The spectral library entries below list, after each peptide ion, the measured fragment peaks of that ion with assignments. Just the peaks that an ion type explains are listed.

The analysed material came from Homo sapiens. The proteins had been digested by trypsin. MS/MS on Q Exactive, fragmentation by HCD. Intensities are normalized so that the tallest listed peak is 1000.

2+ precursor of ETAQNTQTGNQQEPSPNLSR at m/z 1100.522
175.121 79 "y1"
200.105 72 "int. AQ"
212.104 28 "int. PN"
213.088 38 "b2-H2O"
216.099 40 "int. NT"
231.099 16 "b2"
243.110 33 "int. QN"
262.153 139 "y2"
284.126 48 "b3-H2O"
301.153 57 "int. TAQ"
375.236 62 "y3"
412.185 38 "b4-H2O"
415.196 24 "int. TAQN"
489.281 42 "y4"
526.230 39 "b5-H2O"
544.240 15 "b5"
569.309 33 "y5-NH3"
586.334 351 "y5"
627.279 97 "b6-H2O"
645.290 27 "b6"
673.368 56 "y6"
752.408 27 "y7-H2O"
755.335 16 "b7-H2O"
756.326 27 "b7-NH3"
770.421 1000 "y7"
856.384 39 "b8-H2O"
881.458 46 "y8-H2O"
882.445 16 "y8-NH3"
899.466 214 "y8"
1010.503 57 "y9-NH3"
1027.525 102 "y9"
1155.576 75 "y10"
1269.635 58 "y11"
1309.632 27 "y12-NH3"
1326.649 225 "y12"
1410.675 31 "y13-NH3"
1427.698 202 "y13"
1538.732 54 "y14-NH3"
1555.760 63 "y14"
1656.789 57 "y15"
1770.853 43 "y16"
Probability correct: 0.99

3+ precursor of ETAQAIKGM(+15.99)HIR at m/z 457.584
175.120 647 "y1"
203.105 118 "a2"
213.089 281 "b2-H2O"
288.204 130 "y2"
347.213 425 "y6-CH4SO^2"
379.211 666 "y6^2"
403.757 135 "y7-CH4SO^2"
425.268 261 "y3"
435.760 183 "y7^2"
439.274 437 "y8-CH4SO^2"
471.276 599 "y8^2"
526.793 766 "y9-NH3^2"
538.825 241 "y10-CH4SO^2"
565.326 1000 "y5-CH4SO"
570.825 118 "y10^2"
629.321 777 "y5"
693.423 550 "y6-CH4SO"
757.423 393 "y6"
Probability correct: 0.99

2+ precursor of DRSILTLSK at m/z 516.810
129.103 876 "y1-H2O"
130.087 485 "y1-NH3"
147.114 654 "y1"
216.136 388 "y2-H2O"
234.146 1000 "y2"
255.112 182 "b2-NH3"
272.136 156 "b2"
347.231 194 "y3"
448.278 70 "y4"
459.298 388 "y8^2"
507.805 178 "parent-H2O^2"
557.342 72 "a5"
585.340 468 "b5"
668.379 496 "b6-H2O"
686.386 870 "b6"
771.480 717 "a7"
799.475 630 "b7"
858.515 286 "a8"
886.505 255 "b8"
Probability correct: 0.99

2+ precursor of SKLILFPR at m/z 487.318
120.082 196 "immonium F"
158.093 57 "y1-NH3"
175.120 307 "y1"
198.125 89 "b2-H2O"
199.109 53 "b2-NH3"
199.182 97 "int. LI-CO"
216.136 344 "b2"
227.177 74 "int. LI"
255.147 229 "y2-NH3"
272.174 132 "y2"
311.210 179 "b3-H2O"
329.221 179 "b3"
340.261 45 "int. LIL"
402.217 79 "y3-NH3"
419.243 169 "y3"
442.306 42 "b4"
532.329 443 "y4"
645.413 689 "y5"
758.498 1000 "y6"
Probability correct: 0.99